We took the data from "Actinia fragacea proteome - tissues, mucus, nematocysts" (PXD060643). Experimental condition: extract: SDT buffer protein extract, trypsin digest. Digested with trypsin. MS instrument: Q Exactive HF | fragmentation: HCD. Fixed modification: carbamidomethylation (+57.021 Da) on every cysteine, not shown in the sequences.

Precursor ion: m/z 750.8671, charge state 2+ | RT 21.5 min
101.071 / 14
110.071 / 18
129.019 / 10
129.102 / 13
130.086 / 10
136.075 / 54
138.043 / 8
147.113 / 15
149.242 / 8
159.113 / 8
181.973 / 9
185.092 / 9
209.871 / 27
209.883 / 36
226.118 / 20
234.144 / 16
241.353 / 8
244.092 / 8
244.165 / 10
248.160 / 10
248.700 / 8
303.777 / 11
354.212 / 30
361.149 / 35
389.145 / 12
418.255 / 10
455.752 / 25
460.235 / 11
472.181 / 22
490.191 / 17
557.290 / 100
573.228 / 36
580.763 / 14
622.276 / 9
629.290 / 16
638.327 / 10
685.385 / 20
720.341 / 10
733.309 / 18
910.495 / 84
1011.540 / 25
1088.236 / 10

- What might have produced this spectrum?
  [-17.0265]-QGGYTTPQKPPESK
How sure: 99%
Alternative assignments: none found

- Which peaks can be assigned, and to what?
  Imm-Q 101.071
y1-H2O+ 129.102
y1-NH3+ 130.086
Imm-Y 136.075
y1+ 147.113
int. PQ 226.118
y2+ 234.144
int. PQK 354.212
a4+ 361.149
b4+ 389.145
y8++ 455.752
y4+ 460.235
b5-H2O+ 472.181
b5+ 490.191
y5+ 557.290
b6-H2O+ 573.228
y11++ 638.327
y6+ 685.385
y8+ 910.495
y9+ 1011.540

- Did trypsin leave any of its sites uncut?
  None.

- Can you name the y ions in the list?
  y1, y2, y4, y5, y6, y8, y9 and y11.

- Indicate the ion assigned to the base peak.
  You are looking at y5+ at m/z 557.290, which corresponds to the last 5 residues (PPESK), charge 1+.

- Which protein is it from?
  Uncharacterized protein LOC116290008 (LOC116290008, A0A6P8H8T6, Actinia tenebrosa), residues 608 to 621.